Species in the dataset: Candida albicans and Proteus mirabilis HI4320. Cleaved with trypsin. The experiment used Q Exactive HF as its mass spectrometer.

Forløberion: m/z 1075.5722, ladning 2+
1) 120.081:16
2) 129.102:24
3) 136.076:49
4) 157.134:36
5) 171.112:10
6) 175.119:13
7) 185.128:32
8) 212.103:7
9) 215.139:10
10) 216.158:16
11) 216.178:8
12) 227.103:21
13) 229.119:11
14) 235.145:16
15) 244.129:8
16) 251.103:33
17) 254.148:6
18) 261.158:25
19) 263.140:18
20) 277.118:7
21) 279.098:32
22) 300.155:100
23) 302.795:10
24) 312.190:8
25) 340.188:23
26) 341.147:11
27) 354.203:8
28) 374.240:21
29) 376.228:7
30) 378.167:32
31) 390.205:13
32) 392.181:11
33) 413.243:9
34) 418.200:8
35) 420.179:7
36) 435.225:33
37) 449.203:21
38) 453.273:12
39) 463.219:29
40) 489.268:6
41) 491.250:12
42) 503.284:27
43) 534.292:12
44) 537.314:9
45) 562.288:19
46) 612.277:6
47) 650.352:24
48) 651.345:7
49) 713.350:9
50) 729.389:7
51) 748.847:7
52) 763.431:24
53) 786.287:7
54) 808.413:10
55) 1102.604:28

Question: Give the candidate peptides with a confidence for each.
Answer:
- ALDYVLTGTNPEILFELNK, near certain, 99%

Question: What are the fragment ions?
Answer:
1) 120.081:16 [Imm-F]
2) 129.102:24 [y_1-H2O]
3) 136.076:49 [Imm-Y]
4) 157.134:36 [a_2]
5) 171.112:10 [?]
6) 175.119:13 [?]
7) 185.128:32 [b_2]
8) 212.103:7 [internal NP]
9) 215.139:10 [internal LT]
10) 216.158:16 [?]
11) 216.178:8 [?]
12) 227.103:21 [internal PE]
13) 229.119:11 [internal LD]
14) 235.145:16 [internal YV-CO]
15) 244.129:8 [y_2-NH3]
16) 251.103:33 [internal DY-CO]
17) 254.148:6 [?]
18) 261.158:25 [y_2]
19) 263.140:18 [internal YV]
20) 277.118:7 [internal FE]
21) 279.098:32 [internal DY]
22) 300.155:100 [b_3]
23) 302.795:10 [?]
24) 312.190:8 [?]
25) 340.188:23 [internal PEI]
26) 341.147:11 [internal NPE]
27) 354.203:8 [?]
28) 374.240:21 [y_3]
29) 376.228:7 [?]
30) 378.167:32 [internal DYV]
31) 390.205:13 [internal LFE]
32) 392.181:11 [internal LDY]
33) 413.243:9 [?]
34) 418.200:8 [?]
35) 420.179:7 [?]
36) 435.225:33 [a_4]
37) 449.203:21 [?]
38) 453.273:12 [internal PEIL]
39) 463.219:29 [b_4]
40) 489.268:6 [?]
41) 491.250:12 [internal LDYV]
42) 503.284:27 [y_4]
43) 534.292:12 [a_5]
44) 537.314:9 [?]
45) 562.288:19 [b_5]
46) 612.277:6 [?]
47) 650.352:24 [y_5]
48) 651.345:7 [?]
49) 713.350:9 [?]
50) 729.389:7 [y_13-H2O++]
51) 748.847:7 [?]
52) 763.431:24 [y_6]
53) 786.287:7 [?]
54) 808.413:10 [?]
55) 1102.604:28 [y_9]

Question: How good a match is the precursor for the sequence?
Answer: The m/z should be 1075.5726 in theory, so the error is -0.4 ppm.